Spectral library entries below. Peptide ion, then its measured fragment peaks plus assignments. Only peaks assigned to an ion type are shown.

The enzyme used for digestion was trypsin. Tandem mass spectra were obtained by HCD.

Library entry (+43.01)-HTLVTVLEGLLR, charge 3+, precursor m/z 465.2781
  102.055;16 [imm(E)]
  110.071;9 [imm(H)]
  153.077;6 [a1]
  158.093;6 [y1-NH3]
  175.119;36 [y1]
  181.072;11 [b1]
  215.139;15 [internal TL]
  243.134;9 [internal LE]
  264.109;9 [b2-H2O]
  271.177;14 [y2-NH3]
  282.120;27 [b2]
  288.203;12 [y2]
  289.159;7 [b5-H2O++]
  300.156;11 [internal LEG]
  377.194;17 [b3-H2O]
  395.204;36 [b3]
  401.287;7 [y3]
  458.309;94 [y4]
  494.273;31 [b4]
  569.341;15 [y5-H2O]
  570.328;4 [y5-NH3]
  577.310;72 [b5-H2O]
  587.352;100 [y5]
  595.320;18 [b5]
  676.378;18 [b6-H2O]
  700.436;58 [y6]
  799.504;7 [y7]
Est. probability: 90%

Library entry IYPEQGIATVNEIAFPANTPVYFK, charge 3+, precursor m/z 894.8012
  102.055;13 [imm(E)]
  120.081;73 [imm(F)]
  129.102;20 [y1-H2O]
  136.076;39 [imm(Y)]
  141.102;10 [internal PA-CO]
  147.113;18 [y1]
  169.097;10 [internal PA]
  197.129;13 [internal PV]
  226.083;10 [internal NE-H2O]
  227.103;12 [internal PE]
  244.093;24 [internal NE]
  249.160;34 [a2]
  277.155;19 [b2]
  283.141;12 [internal PAN]
  294.181;12 [y2]
  355.162;17 [internal PEQ]
  384.188;12 [internal PANT]
  457.244;12 [y3]
  518.777;26 [y9++]
  525.266;20 [internal PEQGI]
  580.310;9 [internal PANTPV]
  596.304;14 [internal PEQGIA]
  653.366;42 [y5]
  801.414;14 [b7]
  868.457;16 [y7]
  872.450;11 [b8]
  939.494;18 [y8]
  1036.547;100 [y9]
  1183.616;28 [y10]
  1254.651;23 [y11]
  1315.650;17 [b12]
Est. probability: 99%

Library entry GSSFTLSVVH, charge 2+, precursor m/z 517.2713
  110.071;100 [imm(H)]
  117.066;5 [a2]
  120.081;42 [imm(F)]
  145.061;6 [b2]
  156.077;55 [y1]
  207.113;44 [internal SF-CO]
  214.082;11 [b3-H2O]
  235.108;8 [internal SF]
  255.145;20 [y2]
  436.238;6 [y8-H2O++]
  441.246;15 [y4]
  554.331;8 [y5]
  655.377;15 [y6]
Est. probability: 99%

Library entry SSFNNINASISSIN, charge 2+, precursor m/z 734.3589
  120.081;85 [imm(F)]
  133.061;100 [y1]
  175.072;19 [b2]
  229.118;16 [y2-NH3]
  246.145;38 [y2]
  315.166;28 [y3-H2O]
  533.198;21 [b5-NH3]
  550.224;23 [b5]
  646.282;26 [b6-NH3]
  663.310;31 [b6]
  848.391;27 [b8]
  917.412;31 [b9-H2O]
  935.423;18 [b9]
Est. probability: 99%